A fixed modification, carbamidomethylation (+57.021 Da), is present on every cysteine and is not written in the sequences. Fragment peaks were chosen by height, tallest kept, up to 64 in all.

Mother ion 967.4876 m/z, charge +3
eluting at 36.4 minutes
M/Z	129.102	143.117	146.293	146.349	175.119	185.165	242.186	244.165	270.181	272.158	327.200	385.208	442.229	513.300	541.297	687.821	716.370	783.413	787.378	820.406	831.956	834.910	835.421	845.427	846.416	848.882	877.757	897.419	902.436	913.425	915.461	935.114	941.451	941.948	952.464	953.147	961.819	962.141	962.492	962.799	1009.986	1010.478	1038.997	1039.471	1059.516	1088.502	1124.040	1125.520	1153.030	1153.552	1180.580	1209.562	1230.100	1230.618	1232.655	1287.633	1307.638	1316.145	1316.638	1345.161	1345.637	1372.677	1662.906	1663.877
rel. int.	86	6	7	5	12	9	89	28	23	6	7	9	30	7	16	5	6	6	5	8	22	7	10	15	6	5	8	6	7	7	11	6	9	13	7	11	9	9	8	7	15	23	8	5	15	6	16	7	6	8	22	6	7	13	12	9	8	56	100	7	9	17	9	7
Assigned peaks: 175.12 -> y1 +R, 716.37 -> y6, 845.43 -> y7 +E, 1088.50 -> y9 +QD, 941.45 -> y14++, 1316.15 -> y21++, 877.76 -> y21+++, 270.18 -> b3 +VLG, 385.21 -> b4 +D, 1307.64 -> y21-NH3++, 820.41 -> b14-NH3++, 962.49 -> b16-NH3++, 1153.03 -> b19-NH3++, 185.17 -> a2, 242.19 -> a3, 961.82 -> parent-NH3+++, 941.95 -> y14++ iso1, 1316.64 -> y21++ iso1
Likeliest peptide: VLGDVIEVHGK[+114.0317]HEERQDEHGFISR (confidence 35%)
Measured neutral mass: 2899.441 Da

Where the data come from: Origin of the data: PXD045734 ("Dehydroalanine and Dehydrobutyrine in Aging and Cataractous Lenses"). The biological source of the sample is Homo sapiens. Recorded for this sample: material: lens fiber cells; extract: urea-insoluble fraction; lens region: cortex. Enzymatic digestion was performed using trypsin. Mass spectrometer Q Exactive, fragmentation HCD.